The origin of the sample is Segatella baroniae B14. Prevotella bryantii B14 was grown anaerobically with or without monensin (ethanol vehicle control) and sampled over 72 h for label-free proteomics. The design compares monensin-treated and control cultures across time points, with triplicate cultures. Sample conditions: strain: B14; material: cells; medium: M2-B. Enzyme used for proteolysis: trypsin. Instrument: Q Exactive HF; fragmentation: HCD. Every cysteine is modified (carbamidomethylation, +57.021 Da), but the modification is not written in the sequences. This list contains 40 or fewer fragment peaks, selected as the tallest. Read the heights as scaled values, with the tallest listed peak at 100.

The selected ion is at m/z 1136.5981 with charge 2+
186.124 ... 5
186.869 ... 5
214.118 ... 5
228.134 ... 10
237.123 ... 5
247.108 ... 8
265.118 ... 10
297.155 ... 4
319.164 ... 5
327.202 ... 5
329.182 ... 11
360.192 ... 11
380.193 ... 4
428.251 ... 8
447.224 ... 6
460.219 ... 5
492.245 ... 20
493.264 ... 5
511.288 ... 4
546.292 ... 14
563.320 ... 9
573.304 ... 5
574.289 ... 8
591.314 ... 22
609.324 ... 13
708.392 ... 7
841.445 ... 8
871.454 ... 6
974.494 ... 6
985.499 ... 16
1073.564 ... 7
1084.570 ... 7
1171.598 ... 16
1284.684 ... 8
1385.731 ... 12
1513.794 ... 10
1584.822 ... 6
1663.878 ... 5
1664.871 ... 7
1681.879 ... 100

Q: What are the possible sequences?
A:
1. YTLNVPAGATLSVNYVGYIEK [99%]

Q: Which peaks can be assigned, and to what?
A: {"internal-NV-CO": 186.124, "internal-NV": 214.118, "internal-LN": 228.134, "a2": 237.123, "b2-H2O": 247.108, "b2": 265.118, "internal-PAGA": 297.155, "internal-LNV": 327.202, "internal-TLN": 329.182, "b3-H2O": 360.192, "internal-TLNV": 428.251, "b4": 492.245, "internal-PAGATL": 511.288, "a5": 563.320, "b5-H2O": 573.304, "b5-NH3": 574.289, "b5": 591.314, "y5": 609.324, "y6": 708.392, "y16(2+)": 841.445, "y7": 871.454, "y8": 985.499, "y9": 1084.570, "y10": 1171.598, "y11": 1284.684, "y12": 1385.731, "y14": 1513.794, "y15": 1584.822, "b16": 1663.878, "b16 isotope": 1664.871, "y16": 1681.879}

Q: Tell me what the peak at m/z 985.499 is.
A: The peak at m/z 985.499 is assigned to y8, which represents the last 8 residues (NYVGYIEK), charge 1+.